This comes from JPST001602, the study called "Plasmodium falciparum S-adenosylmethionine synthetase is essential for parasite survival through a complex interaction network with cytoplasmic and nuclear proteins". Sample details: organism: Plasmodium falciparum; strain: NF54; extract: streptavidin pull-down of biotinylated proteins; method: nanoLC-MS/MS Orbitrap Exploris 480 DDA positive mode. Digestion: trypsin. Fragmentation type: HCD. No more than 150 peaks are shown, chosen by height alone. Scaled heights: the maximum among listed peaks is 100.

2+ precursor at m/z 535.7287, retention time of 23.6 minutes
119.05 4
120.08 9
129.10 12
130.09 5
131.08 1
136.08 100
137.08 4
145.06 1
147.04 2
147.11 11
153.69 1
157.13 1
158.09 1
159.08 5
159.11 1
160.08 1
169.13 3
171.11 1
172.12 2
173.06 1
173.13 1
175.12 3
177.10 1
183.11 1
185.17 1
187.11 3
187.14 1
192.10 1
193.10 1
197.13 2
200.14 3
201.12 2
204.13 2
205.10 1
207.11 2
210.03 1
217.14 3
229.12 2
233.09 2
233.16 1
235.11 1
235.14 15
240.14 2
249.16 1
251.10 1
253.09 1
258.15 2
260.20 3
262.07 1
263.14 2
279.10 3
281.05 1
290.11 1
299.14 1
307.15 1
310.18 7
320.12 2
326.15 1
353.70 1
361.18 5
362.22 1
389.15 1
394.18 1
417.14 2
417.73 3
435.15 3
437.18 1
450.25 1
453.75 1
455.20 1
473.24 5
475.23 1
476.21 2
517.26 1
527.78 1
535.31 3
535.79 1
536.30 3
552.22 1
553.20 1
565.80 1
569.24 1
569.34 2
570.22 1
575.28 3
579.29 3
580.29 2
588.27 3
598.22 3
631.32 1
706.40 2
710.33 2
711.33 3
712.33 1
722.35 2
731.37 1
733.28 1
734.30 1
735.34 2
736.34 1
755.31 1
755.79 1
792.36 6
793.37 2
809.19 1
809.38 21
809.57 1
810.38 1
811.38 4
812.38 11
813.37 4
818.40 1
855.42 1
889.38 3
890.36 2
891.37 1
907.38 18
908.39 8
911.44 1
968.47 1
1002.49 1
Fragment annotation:
* 129.10 = y1-H2O+
* 130.09 = y1-NH3+
* 136.08 = imm(Y)
* 137.08 = imm(Y) isotope
* 147.11 = y1+
* 201.12 = int(DL-CO)
* 229.12 = int(DL)
* 251.10 = a2+
* 279.10 = b2+
* 552.22 = b4+
* 792.36 = y6+
* 793.37 = y6+ isotope
* 889.38 = y7-H2O+
* 890.36 = y7-NH3+
* 891.37 = y7-NH3+ isotope
* 907.38 = y7+
* 908.39 = y7+ isotope
Proposed peptide: YDLC(+57.02)EENK, 85%
Modifications: carbamidomethylation on C4 | Molecular formula: C44H67N11O18S | Explained intensity: 44% | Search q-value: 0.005 | Observed mass: 1069.443 Da
Likely interfering peptide: TGVTMEQFR/2 at m/z 534.76, with b2+ 159.08, y1+ 175.12, b3+ 258.15, y3+ 450.25, y4+ 579.29, y5+ 710.33, y6+ 811.38